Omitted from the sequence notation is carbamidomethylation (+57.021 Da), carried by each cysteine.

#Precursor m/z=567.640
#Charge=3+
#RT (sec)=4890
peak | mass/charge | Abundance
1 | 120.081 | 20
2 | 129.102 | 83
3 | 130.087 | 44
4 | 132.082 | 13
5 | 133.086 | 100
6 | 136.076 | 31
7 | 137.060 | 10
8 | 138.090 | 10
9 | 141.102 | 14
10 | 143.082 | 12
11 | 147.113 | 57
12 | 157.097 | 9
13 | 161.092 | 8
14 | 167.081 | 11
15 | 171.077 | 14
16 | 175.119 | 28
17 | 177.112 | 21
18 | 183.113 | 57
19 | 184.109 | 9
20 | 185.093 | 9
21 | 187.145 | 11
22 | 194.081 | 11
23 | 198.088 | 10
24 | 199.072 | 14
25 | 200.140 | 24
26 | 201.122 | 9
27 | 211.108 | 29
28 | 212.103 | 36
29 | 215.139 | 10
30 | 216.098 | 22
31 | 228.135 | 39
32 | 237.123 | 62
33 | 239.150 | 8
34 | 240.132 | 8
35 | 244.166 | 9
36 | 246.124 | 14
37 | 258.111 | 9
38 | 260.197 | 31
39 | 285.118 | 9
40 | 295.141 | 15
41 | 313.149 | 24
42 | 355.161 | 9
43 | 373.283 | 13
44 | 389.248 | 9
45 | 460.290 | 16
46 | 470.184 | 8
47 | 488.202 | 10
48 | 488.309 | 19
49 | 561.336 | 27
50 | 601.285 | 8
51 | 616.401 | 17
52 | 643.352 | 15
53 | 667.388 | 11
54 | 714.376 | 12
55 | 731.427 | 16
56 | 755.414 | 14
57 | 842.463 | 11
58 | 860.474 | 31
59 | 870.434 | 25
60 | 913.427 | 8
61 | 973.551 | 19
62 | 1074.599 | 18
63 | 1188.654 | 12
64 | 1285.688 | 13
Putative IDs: {"LNTSPNTIEDKDILK": 0.99}
Calculated mass: 1699.8992 Da
Intensity explained: 42%
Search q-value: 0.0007
Source protein: Uncharacterized protein (KXV57_005889, A0A229WQH1)
Residues: 69-83
Precursor neutral mass: 1699.898 Da
Peak annotations:
y1-H2O	129.10
y1-NH3	130.09
y1	147.11
y3²⁺	187.15
a2	200.14
b2-NH3	211.11
b2	228.14
y2	260.20
int PNT-H2O	295.14
int PNT	313.15
y3	373.28
int EDKD	488.20
y4	488.31
y5	616.40
y11²⁺	643.35
y6	731.43
y7-H2O	842.46
y7	860.47
y8	973.55
y9	1074.60
y10	1188.65
y11	1285.69

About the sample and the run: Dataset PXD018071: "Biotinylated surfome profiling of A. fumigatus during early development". Organism of origin: Aspergillus fumigatus CEA10. Sample conditions: strain: CEA10; extract: SDS buffer extract. Protease for the digest: trypsin. Spectrometer: Q Exactive HF.